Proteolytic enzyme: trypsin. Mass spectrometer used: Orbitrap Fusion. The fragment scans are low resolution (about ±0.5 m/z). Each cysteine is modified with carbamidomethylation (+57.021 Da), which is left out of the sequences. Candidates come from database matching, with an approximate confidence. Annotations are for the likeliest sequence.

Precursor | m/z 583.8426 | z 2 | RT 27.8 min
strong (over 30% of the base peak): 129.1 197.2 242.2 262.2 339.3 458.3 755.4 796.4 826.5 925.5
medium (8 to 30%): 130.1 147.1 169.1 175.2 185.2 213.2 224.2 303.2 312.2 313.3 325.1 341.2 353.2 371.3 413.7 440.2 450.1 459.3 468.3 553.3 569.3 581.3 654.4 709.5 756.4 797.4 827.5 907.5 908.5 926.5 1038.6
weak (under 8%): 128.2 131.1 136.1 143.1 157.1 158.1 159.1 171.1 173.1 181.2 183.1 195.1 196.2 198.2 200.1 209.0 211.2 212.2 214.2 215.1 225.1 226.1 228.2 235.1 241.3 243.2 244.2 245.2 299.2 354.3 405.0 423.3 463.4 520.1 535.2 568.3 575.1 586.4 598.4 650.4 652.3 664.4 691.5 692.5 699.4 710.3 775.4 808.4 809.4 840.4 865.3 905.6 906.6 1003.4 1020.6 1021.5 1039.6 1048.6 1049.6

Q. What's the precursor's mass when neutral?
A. Computed: 1165.671 Da. Method: (m/z − 1.00728) × 2.

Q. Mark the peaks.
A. y1 (147.1), y2 (262.2), y4 (458.3), y5 (586.4), y6 (699.4), y7 (796.4), y8 (925.5), y9 (1038.6), b2 (242.2), b3 (371.3), b4 (468.3), b5 (581.3), b6 (709.5), b8 (905.6), y1-18 (129.1), y5-18 (568.3), y5-17 (569.3), y8-18 (907.5), b2-18 (224.2), b3-18 (353.2), b6-18 (691.5), b6-17 (692.5), y4-18 or a4 (440.2), y4 iso1 (459.3), b6 iso1 (710.3), y7 iso1 (797.4), b8 iso1 (906.6), y8 iso1 (926.5), y9 iso1 (1039.6)

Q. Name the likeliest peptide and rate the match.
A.
#1 KIEPLQPVDK (prob. 99%)

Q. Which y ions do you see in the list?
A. y1, y2, y4, y5, y6, y7, y8 and y9.

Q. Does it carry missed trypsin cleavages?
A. 1 in total, after K1.